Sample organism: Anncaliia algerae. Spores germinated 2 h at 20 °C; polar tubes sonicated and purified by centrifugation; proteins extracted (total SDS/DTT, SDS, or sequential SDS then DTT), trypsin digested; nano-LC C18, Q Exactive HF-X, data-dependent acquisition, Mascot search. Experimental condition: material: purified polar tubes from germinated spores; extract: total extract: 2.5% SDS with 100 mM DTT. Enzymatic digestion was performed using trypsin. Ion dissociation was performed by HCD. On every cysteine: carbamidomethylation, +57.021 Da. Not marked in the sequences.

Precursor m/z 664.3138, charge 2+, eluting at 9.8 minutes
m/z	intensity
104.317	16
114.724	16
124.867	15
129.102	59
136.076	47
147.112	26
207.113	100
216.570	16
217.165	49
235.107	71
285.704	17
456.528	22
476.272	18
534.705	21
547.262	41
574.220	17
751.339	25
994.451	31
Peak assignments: 147.112 (y_1 +K); 476.272 (y_4 +ETV); 994.451 (y_8); 547.262 (y_9^2+ +V); 235.107 (b_2 +AY); 129.102 (y_1-H2O); 207.113 (a_2); 136.076 (Imm-Y)
Best match: AYVDKCDETVK
Conf.: 99%
Mods: only the fixed ones | Theoretical neutral mass: 1326.6126 Da | Cleavages seen: 4 of 10 | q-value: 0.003 | Protein match: Piwi domain-containing protein (H312_02662, A0A059EYV7) | Species: Anncaliia algerae | Order not fixed by the main ion series: A1-Y2, D4-D7, E8-V10